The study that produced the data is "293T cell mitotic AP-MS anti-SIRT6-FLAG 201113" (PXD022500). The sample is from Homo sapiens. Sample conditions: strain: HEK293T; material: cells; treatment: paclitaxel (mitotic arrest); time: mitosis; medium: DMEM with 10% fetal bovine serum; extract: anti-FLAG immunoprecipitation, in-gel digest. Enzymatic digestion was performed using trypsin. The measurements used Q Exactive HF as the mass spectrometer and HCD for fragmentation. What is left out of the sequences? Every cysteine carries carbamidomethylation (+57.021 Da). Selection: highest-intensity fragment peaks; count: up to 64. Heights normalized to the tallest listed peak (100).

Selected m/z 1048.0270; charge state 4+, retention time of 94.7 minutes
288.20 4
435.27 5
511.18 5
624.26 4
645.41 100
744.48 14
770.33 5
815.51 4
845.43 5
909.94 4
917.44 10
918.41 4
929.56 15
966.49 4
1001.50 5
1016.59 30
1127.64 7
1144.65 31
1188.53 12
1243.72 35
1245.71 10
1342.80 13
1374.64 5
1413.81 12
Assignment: DDNPSLQFEAAWALTNIASGTSEQTQAVVQSNAVPLFLR
ID confidence: 0.90
PTMs: none
Theoretical neutral mass: 4188.0764 Da
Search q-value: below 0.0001
Protein's organism: Homo sapiens
Precursor neutral mass: 4188.079 Da
Stretches of unproven order: D1-Q7, F8-A11, W12-Q26, P35-L36, L38-R39
Explained peaks: y2+ 288.20 | y3+ 435.27 | b5-H2O+ 511.18 | b6-H2O+ 624.26 | y5+ 645.41 | y6+ 744.48 | b7+ 770.33 | y7+ 815.51 | y8+ 929.56 | y9+ 1016.59 | y10-NH3+ 1127.64 | y10+ 1144.65 | b11+ 1188.53 | y11+ 1243.72 | y12+ 1342.80 | y13+ 1413.81